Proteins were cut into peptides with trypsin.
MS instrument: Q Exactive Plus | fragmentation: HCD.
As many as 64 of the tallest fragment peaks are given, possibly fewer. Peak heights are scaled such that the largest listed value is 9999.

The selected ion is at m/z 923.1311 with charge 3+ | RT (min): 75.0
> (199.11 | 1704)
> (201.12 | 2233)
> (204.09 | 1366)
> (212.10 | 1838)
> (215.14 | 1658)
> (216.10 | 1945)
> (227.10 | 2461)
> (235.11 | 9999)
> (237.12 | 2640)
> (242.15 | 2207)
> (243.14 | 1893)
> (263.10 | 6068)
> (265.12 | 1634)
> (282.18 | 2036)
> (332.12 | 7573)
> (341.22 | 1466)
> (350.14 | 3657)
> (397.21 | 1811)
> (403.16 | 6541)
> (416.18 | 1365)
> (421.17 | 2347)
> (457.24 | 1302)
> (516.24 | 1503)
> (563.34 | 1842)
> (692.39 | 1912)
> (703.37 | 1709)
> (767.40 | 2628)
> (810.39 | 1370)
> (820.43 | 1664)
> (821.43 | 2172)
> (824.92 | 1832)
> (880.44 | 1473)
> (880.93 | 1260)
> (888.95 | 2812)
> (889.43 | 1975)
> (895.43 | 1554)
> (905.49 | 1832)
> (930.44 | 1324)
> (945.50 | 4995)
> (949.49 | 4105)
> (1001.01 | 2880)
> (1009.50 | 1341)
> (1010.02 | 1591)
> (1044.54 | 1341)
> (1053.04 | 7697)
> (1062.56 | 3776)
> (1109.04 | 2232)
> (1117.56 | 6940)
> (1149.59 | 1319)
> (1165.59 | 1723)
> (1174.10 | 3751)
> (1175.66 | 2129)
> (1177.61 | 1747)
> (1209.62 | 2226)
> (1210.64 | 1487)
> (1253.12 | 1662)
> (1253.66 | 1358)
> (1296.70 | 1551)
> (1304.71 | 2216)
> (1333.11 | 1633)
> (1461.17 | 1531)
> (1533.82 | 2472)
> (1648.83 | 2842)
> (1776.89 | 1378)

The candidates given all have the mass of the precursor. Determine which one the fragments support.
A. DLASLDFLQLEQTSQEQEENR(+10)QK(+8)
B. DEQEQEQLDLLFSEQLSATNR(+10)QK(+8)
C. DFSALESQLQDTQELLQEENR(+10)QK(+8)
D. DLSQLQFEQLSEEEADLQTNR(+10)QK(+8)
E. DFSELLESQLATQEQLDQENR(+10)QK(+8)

Best fit: C

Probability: 0.90
Fragment annotation:
235.11 → a2
1053.04 → y17++
332.12 → b3-H2O
1117.56 → y18++
403.16 → b4-H2O
263.10 → b2
945.50 → y15++
949.49 → y7
1062.56 → y8
1174.10 → y19++
350.14 → b3
1001.01 → y16-NH3++
1648.83 → y13
888.95 → y14++
767.40 → y12++
1533.82 → y12
421.17 → b4
1109.04 → y18-NH3++
1209.62 → y20++
1304.71 → y10
242.15 → int QL
821.43 → y6
1175.66 → y9
216.10 → int SQ
692.39 → y5
243.14 → int LE
563.34 → y4
824.92 → y13++
1165.59 → y19-NH3++
1253.12 → y21++
215.14 → int LE-CO
516.24 → b5-H2O
880.44 → y14-NH3++
1776.89 → y14
1009.50 → y16++
1044.54 → y8-H2O
457.24 → int SQLQ